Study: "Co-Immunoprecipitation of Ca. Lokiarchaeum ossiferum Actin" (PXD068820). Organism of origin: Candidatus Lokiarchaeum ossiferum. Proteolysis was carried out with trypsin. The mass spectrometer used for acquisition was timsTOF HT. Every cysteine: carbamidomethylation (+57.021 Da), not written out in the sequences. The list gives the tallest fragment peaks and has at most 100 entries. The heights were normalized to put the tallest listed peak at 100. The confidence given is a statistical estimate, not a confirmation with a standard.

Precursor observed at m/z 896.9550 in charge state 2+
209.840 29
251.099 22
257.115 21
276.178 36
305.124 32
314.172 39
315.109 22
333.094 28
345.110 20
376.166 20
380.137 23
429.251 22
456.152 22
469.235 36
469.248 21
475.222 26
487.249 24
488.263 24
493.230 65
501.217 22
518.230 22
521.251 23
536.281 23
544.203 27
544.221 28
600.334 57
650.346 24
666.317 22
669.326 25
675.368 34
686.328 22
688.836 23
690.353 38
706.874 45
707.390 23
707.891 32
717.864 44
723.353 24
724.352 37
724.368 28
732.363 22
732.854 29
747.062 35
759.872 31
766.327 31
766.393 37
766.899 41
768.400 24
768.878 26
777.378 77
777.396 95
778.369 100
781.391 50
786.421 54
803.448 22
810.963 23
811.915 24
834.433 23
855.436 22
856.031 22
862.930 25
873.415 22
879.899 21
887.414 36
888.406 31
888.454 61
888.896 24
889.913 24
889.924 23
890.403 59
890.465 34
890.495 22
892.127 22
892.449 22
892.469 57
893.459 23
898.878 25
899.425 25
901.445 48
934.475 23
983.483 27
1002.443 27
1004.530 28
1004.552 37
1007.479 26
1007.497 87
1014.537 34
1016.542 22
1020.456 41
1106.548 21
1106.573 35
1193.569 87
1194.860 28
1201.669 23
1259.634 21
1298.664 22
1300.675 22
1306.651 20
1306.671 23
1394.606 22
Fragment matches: 469.24 -> b5-H2O; 487.25 -> b5; 600.33 -> b6; 717.86 -> y12²⁺; 768.40 -> b7-H2O; 786.42 -> b7; 888.45 -> precursor-NH3²⁺; 892.47 -> y8; 901.45 -> b8; 1007.50 -> y9; 1014.54 -> b9; 1193.57 -> y10; 1306.65 -> y11
Sequence: TASVQIWDLGGQQAYR
How sure: probable, 90%
Formula: C79H121N23O25; Error: +2.8 ppm; Share of listed intensity explained: 20%; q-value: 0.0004; From protein: GTP-binding protein (NEF87_005027, A0ABY6I2G3); Residues: 57-72; Protein's organism: Candidatus Lokiarchaeum; Order taken from the database: T1-V4, G10-R16